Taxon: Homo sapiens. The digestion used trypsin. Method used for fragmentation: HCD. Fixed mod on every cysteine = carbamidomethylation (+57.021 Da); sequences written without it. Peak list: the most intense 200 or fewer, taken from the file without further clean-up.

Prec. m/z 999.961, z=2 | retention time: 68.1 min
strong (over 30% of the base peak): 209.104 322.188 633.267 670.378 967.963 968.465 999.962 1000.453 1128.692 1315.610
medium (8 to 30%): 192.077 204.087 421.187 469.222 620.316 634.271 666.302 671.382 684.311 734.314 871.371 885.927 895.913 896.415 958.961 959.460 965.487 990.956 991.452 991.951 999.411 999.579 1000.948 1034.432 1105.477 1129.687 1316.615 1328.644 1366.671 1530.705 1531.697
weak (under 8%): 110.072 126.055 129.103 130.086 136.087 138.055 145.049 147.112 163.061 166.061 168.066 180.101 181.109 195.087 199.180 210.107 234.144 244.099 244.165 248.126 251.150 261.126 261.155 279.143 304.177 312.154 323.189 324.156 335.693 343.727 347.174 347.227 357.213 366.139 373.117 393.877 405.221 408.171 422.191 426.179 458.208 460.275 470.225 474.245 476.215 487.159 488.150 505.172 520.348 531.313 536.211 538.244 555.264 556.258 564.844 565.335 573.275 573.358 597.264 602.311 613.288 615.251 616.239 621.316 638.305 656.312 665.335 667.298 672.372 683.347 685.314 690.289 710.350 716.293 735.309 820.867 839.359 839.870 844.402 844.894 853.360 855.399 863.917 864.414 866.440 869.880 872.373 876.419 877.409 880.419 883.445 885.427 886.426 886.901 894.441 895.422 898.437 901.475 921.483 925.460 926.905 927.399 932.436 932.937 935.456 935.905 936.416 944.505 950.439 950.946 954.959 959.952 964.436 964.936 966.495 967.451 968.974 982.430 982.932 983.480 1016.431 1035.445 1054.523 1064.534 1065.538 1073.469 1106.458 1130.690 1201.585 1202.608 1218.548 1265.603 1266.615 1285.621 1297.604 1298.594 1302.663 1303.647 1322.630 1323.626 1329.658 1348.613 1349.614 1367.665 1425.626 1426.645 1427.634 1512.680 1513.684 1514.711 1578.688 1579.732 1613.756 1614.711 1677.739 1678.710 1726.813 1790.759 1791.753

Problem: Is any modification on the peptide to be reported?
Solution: Yes, the peptide has oxidation on M4.

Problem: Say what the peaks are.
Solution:
147.112  y1
261.155  y2
421.187  y3
536.211  y4
633.267  y5
734.314  y6
871.371  y7
1034.432  y8
1105.477  y9
1218.548  y10
1315.610  y11
1530.705  y13
1677.739  y14
839.359  y14²⁺
895.913  y15²⁺
964.436  y16²⁺
209.104  b2
322.188  b3
469.222  b4
556.258  b5
684.311  b6
894.441  b8
965.487  b9
1265.603  b11
1366.671  b12
869.880  b15²⁺
926.905  b16²⁺
129.103  y1-H2O
130.086  y1-NH3
615.251  y5-H2O
616.239  y5-NH3
716.293  y6-H2O
853.360  y7-H2O
1016.431  y8-H2O
1297.604  y11-H2O
1426.645  y12-NH3
1512.680  y13-H2O
1513.684  y13-NH3
1726.813  y15-CH4SO
863.917  y15-CH4SO²⁺
886.901  y15-H2O²⁺
304.177  b3-H2O
405.221  b4-CH4SO
538.244  b5-H2O
620.316  b6-CH4SO
666.302  b6-H2O
474.245  b9-H2O²⁺
1302.663  b12-CH4SO
181.109  a2
967.963  precursor-CH4SO²⁺
990.956  precursor-H2O²⁺
991.452  precursor-NH3²⁺
999.962  precursor²⁺
251.150  internal HL
261.126  internal LM[+15.9949]
373.117  internal PDC
476.215  internal LM[+15.9949]SQ
487.159  internal PDCN
683.347  internal PLAYHT
110.072  H immonium
210.107  b2 M+1
323.189  b3 M+1
422.191  y3 M+1
470.225  b4 M+1
621.316  b6-CH4SO M+1
634.271  y5 M+1
685.314  b6 M+1
864.414  y15-CH4SO²⁺ M+1
872.373  y7 M+1
896.415  y15²⁺ M+1
964.936  y16²⁺ M+1
966.495  b9 M+1
968.465  precursor-CH4SO²⁺ M+1
968.974  precursor-CH4SO²⁺ M+2
991.951  precursor-NH3²⁺ M+1
1266.615  b11 M+1
1316.615  y11 M+1
1367.665  b12 M+1
1531.697  y13 M+1

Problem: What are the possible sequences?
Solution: AHLM[+15.9949]SQPLAYHTPDCNK 99%

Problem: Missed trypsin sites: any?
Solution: No, none.

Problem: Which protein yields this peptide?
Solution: Betaine--homocysteine S-methyltransferase 1 (BHMT, Q93088), residues 242 to 258.

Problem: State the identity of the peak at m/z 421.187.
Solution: That's y3 at m/z 421.187, in other words the last 3 residues (CNK), charge 1+.